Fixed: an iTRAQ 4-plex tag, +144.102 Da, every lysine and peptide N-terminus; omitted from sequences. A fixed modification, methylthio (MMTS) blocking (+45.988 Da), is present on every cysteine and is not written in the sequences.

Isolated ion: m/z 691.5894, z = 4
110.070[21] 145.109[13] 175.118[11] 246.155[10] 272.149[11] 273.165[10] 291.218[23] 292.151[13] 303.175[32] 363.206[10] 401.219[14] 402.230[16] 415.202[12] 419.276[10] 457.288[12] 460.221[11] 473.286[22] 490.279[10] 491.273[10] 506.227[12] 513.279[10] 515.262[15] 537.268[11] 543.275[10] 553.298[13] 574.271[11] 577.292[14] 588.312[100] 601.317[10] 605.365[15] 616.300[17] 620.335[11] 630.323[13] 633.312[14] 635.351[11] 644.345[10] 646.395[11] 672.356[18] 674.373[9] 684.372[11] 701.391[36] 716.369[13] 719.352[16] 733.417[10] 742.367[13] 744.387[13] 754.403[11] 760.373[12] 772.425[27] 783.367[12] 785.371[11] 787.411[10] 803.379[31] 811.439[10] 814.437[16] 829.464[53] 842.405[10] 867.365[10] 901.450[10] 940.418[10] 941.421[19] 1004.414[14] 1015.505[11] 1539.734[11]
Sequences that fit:
1. TLNDLAGIEAGTMNTIHSM(+15.99)TNDQR (confidence 90%)
Modified residues: oxidation on M19
Chemical formula: C109[13C]3H187N34[15N]O42S2
Precursor mass error: +7.2 ppm
Intensity explained: 39%
Matched peaks:
m/z 588.312: b4
m/z 829.464: b7
m/z 701.391: b5
m/z 303.175: y2
m/z 772.425: b6
m/z 473.286: b3
m/z 110.070: imm(H)
m/z 1004.414: y8
m/z 145.109: tag ion
m/z 460.221: internal-MNTI
m/z 175.118: y1
m/z 684.372: b5-NH3
m/z 811.439: b7-H2O
m/z 940.418: y8-CH4SO
m/z 246.155: b1
m/z 867.365: y7

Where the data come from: This one is from Acidithiobacillus ferrooxidans ATCC 53993. Conditions of this sample: strain: ATCC 53993; material: cells; itraq mix: control (114), adapted to 100 mM CdSO4 (115), 60 min shock in 75 mM CdSO4 (116). Digested with trypsin. The mass spectrometer used for acquisition was TripleTOF 5600.